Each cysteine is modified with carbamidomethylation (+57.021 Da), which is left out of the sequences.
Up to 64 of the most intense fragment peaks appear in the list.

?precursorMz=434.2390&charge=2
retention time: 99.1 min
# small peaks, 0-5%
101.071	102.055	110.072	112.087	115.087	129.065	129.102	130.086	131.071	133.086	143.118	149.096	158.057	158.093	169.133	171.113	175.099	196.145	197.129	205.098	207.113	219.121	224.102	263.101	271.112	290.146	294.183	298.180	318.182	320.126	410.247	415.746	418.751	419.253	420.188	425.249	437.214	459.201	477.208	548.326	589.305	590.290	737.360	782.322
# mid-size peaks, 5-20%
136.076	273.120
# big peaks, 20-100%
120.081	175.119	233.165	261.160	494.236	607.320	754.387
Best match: IFIGFDR
Match confidence: 99%
Mods: none
Chemical formula: C42H62N10O10
Theoretical neutral mass: 866.4650 Da
Intensity explained: 86%
Backbone bonds with an ion: 6 of 6
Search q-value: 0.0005
From protein: Mitochondrial aspartate-glutamate transporter AGC1 (AGC1, Q12482)
Residues: 256-262
Precursor neutral mass: 866.463 Da
Order not fixed by the main ion series: none
Identified fragments: 607.320 y5+, 233.165 a2+, 120.081 immonium F, 494.236 y4+, 754.387 y6+, 175.119 y1+, 261.160 b2+, 273.120 y2-NH3+, 477.208 y4-NH3+, 590.290 y5-NH3+, 420.188 y3-NH3+, 437.214 y3+, 158.093 y1-NH3+, 143.118 internal IG-CO, 737.360 y6-NH3+, 320.126 internal GFD, 318.182 internal FIG, 112.087 immonium R-NH3, 290.146 y2+, 171.113 internal IG, 205.098 internal GF, 263.101 internal FD, 589.305 y5-H2O+

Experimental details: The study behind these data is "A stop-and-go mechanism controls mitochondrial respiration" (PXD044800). The biological material was derived from Saccharomyces cerevisiae. Recorded for this sample: material: mitochondria. The proteins had been digested by trypsin. Instrument: Orbitrap Exploris 480.